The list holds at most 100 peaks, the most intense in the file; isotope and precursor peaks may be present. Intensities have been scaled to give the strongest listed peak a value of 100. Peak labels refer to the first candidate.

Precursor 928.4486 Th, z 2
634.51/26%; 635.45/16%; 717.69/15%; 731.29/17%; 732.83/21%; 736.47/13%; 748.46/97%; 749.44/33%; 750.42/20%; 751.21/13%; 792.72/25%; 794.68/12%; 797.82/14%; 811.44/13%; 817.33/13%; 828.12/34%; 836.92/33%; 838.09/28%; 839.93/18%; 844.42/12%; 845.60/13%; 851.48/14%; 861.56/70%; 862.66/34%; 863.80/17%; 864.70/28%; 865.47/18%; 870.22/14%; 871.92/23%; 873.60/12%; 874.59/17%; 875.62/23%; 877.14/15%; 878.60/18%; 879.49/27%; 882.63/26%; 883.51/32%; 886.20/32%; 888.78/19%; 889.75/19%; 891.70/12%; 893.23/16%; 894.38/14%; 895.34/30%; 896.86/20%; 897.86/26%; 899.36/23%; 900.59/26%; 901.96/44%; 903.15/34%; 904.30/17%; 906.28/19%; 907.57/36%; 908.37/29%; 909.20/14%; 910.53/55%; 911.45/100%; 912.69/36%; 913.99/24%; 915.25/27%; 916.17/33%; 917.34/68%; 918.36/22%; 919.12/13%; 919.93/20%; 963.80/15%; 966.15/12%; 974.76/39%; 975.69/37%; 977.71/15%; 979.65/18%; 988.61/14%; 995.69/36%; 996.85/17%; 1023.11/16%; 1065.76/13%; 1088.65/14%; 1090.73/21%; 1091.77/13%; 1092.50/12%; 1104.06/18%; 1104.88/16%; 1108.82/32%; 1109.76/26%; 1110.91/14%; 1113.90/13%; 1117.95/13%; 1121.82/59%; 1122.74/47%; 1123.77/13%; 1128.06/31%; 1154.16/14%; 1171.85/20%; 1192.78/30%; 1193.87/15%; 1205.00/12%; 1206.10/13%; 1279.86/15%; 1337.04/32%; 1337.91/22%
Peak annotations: 634.51 y(6) | 748.46 y(7) | 749.44 y(7) M+1 | 861.56 y(8) | 862.66 y(8) M+1 | 882.63 b(9) | 919.93 parent-H2O++ | 974.76 y(9) | 977.71 b(10)-H2O | 995.69 b(10) | 996.85 b(10) M+1 | 1090.73 b(11)-H2O | 1091.77 b(11)-H2O M+1 | 1108.82 b(11) | 1109.76 b(11) M+1 | 1121.82 y(10) | 1122.74 y(10) M+1 | 1192.78 y(11) | 1193.87 y(11) M+1 | 1279.86 y(12) or b(13) | 1337.04 y(13) | 1337.91 y(13) M+1
Sequence: AIGDYGSAFLLNGADESR [near certain, 99%]
Modifications: none
Formula: C80H122N22O29
Precursor mass error: +4.2 ppm
Bond coverage: 7 of 17
Observed mass: 1854.883 Da
Order not shown by the fragments: A1-Y5, G6-S7, G13-R18

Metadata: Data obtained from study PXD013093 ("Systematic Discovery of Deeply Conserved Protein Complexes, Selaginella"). The sample originates from Selaginella moellendorffii. Conditions of this sample: run type: fraction series; material: green tissue; extract: native protein extract, size exclusion chromatography; fraction: SEC fraction 12. The digest was prepared with trypsin. Note that the instrument was Orbitrap Fusion Lumos. The fragment scans are low resolution (about ±0.5 m/z).